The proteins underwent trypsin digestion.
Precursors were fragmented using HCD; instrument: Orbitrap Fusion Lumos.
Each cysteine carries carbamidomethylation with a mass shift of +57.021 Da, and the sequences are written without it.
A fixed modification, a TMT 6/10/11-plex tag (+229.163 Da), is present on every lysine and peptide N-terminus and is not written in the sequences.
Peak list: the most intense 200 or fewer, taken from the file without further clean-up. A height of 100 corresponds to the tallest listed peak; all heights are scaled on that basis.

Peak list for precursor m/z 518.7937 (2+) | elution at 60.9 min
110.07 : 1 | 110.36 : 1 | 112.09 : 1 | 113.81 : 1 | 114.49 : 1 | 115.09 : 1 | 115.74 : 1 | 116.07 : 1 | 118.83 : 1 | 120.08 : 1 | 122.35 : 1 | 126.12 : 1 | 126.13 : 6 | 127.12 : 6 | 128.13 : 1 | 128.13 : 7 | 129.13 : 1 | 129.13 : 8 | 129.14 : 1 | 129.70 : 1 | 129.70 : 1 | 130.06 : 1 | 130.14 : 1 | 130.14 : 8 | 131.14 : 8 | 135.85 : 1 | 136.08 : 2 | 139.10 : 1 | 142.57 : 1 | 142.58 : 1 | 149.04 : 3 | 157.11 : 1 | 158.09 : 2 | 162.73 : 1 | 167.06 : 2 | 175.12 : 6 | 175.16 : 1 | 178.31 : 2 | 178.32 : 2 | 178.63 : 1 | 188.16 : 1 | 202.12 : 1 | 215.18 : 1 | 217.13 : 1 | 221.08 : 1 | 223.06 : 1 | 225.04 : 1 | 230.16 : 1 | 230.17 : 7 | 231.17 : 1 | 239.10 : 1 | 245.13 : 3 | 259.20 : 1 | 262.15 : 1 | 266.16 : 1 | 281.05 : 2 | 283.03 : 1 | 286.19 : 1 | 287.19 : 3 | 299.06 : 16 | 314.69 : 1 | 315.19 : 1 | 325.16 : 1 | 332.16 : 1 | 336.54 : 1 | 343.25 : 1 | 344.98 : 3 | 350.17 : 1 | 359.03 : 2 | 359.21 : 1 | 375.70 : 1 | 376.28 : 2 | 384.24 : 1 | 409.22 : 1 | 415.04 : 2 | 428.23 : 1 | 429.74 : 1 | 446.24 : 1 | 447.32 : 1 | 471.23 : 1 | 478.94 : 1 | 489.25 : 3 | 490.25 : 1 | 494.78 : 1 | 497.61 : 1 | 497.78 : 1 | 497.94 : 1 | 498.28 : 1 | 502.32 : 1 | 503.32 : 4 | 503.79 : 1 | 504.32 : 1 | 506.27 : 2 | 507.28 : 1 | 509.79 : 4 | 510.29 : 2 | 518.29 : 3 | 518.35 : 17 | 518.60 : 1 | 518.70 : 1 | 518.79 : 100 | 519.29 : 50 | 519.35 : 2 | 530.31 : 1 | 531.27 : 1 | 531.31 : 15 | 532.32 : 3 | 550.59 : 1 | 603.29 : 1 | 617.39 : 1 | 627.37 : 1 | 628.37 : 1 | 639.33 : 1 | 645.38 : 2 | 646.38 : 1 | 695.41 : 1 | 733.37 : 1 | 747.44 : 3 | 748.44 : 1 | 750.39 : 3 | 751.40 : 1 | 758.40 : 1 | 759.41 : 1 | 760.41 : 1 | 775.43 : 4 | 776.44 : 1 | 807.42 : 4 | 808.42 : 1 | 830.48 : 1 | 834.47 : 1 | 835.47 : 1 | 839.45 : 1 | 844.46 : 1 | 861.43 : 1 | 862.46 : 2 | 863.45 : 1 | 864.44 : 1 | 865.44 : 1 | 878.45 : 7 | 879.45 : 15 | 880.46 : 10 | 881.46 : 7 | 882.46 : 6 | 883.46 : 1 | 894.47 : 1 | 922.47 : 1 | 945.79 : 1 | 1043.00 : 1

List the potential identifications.
GPFPFSR (prob. 99%)

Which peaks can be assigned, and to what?
112.09 is imm. R-NH3 | 120.08 is imm. F | 126.12 is reporter ion | 126.13 is reporter ion | 127.12 is reporter ion | 128.13 is reporter ion | 128.13 is reporter ion | 129.13 is reporter ion | 129.13 is reporter ion | 129.14 is reporter ion | 130.14 is reporter ion | 130.14 is reporter ion | 131.14 is reporter ion | 157.11 is y1-H2O | 158.09 is y1-NH3 | 175.12 is y1 | 230.17 is cleaved tag | 231.17 is cleaved tag isotope | 245.13 is y2-NH3 | 259.20 is a1 | 262.15 is y2 | 287.19 is b1 | 332.16 is internal-PFS | 375.70 is y6++ | 384.24 is b2 | 409.22 is y3 | 489.25 is y4-NH3 | 490.25 is y4-NH3 isotope | 503.32 is a3 | 504.32 is a3 isotope | 506.27 is y4 | 507.28 is y4 isotope | 509.79 is prec-H2O++ | 510.29 is prec-H2O++ isotope | 518.79 is prec++ | 519.29 is prec++ isotope | 531.31 is b3 | 532.32 is b3 isotope | 628.37 is b4 | 733.37 is y6-NH3 | 747.44 is a5 | 748.44 is a5 isotope | 750.39 is y6 | 751.40 is y6 isotope | 775.43 is b5 | 776.44 is b5 isotope | 844.46 is b6-H2O

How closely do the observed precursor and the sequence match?
Error +2.3 ppm vs. calculated m/z 518.7925.

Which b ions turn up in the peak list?
b1, b2, b3, b4 and b5.

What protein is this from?
NADPH-dependent alkenal/one oxidoreductase, chloroplastic (AOR, Q9ZUC1), residues 357 to 363; number of other genes with the same peptide: 3.